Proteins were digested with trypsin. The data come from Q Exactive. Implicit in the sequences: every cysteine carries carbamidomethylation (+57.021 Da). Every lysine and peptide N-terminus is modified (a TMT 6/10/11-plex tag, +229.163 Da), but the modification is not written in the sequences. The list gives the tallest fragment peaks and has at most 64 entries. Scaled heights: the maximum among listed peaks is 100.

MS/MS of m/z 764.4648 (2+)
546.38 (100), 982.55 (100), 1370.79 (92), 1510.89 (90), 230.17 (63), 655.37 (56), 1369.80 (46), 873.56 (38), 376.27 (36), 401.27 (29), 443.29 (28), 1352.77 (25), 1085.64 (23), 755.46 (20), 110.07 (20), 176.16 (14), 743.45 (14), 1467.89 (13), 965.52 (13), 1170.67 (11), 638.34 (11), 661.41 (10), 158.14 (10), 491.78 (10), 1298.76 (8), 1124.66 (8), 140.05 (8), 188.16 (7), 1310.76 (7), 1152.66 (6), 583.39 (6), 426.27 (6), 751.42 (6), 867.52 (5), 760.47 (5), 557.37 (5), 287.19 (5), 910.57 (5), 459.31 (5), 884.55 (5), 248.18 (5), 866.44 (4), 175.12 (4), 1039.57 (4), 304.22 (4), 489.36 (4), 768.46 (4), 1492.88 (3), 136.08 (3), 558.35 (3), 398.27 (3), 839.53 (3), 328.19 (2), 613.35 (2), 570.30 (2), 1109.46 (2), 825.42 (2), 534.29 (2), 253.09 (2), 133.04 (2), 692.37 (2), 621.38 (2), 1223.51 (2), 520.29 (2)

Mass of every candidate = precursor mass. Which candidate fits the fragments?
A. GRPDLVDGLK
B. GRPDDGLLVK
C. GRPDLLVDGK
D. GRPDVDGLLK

Choice A, GRPDLVDGLK.

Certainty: 0.99
Fragment assignments: y(3) (546.38) | b(7) (982.55) | tag ion (230.17) | b(4) (655.37) | y(6) (873.56) | y(1) (376.27) | b(2) (443.29) | y(8) (1085.64) | p-H2O++ (755.46) | y(5)-NH3 (743.45) | b(7)-NH3 (965.52) | b(4)-NH3 (638.34) | y(4) (661.41) | b(7)++ (491.78) | a(9) (1124.66) | b(9) (1152.66) | b(2)-NH3 (426.27) | b(5)-NH3 (751.42) | b(6) (867.52) | y(5) (760.47) | b(1) (287.19) | b(8) (1039.57) | y(2) (489.36) | b(5) (768.46) | a(6) (839.53) | int(DLV) (328.19) | y(9)++ (621.38) | b(8)++ (520.29)